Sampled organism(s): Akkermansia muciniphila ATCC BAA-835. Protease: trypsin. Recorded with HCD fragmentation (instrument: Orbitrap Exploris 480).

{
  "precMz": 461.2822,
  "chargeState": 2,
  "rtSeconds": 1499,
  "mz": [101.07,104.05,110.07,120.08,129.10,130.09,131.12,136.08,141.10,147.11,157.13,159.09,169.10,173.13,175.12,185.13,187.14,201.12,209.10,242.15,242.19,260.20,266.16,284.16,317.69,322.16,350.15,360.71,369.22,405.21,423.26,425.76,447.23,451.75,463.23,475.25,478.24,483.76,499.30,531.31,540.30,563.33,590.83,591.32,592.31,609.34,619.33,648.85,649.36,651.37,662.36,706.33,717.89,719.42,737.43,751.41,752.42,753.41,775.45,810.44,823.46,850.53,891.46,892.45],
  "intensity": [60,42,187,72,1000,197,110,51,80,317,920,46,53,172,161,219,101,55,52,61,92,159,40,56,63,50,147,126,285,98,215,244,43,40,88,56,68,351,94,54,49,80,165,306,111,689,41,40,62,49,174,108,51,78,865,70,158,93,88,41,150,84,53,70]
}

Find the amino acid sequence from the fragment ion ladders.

Precursor (2+) at m/z 461.2822: neutral mass 920.550 Da.

y-ion series, C-terminus onward, starting at 19.018 (water plus a proton):
y1 147.11: +128.09 = K
y2 260.20: +113.09 = L/I
y3 423.26: +163.06 = Y
y4 609.34: +186.08 = W
y5 737.43: +128.09 = K
y6 850.53: +113.10 = L/I
Mass difference, last y ion to MH+: 71.03 = A

b ladder (N-terminus first), start = proton (1.007):
b2 185.13: +184.12 = possibly A + L/I (order not shown)
b4 499.30: +314.17 = possibly K + W (order not shown)
b5 662.36: +163.06 = Y
b6 775.45: +113.09 = L/I
The whole peptide (MH+ - H2O) lies 128.10 above the last b ion, matching K

Calculated mass 920.548 Da; matched peptide ALKWYLK. These steps cannot tell L from I.

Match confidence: near certain, 99%
Annotated peaks: 129.10 = y_1-H2O, 130.09 = y_1-NH3, 136.08 = imm. Y, 147.11 = y_1, 157.13 = a_2, 159.09 = imm. W, 185.13 = b_2, 242.19 = y_2-H2O, 260.20 = y_2, 322.16 = WY-CO internal, 350.15 = WY internal, 360.71 = y_5-NH3++, 369.22 = y_5++, 423.26 = y_3, 425.76 = y_6++, 463.23 = WYL internal, 478.24 = KWY internal, 499.30 = b_4, 591.32 = y_4-H2O, 592.31 = y_4-NH3, 609.34 = y_4, 662.36 = b_5, 737.43 = y_5, 775.45 = b_6, 850.53 = y_6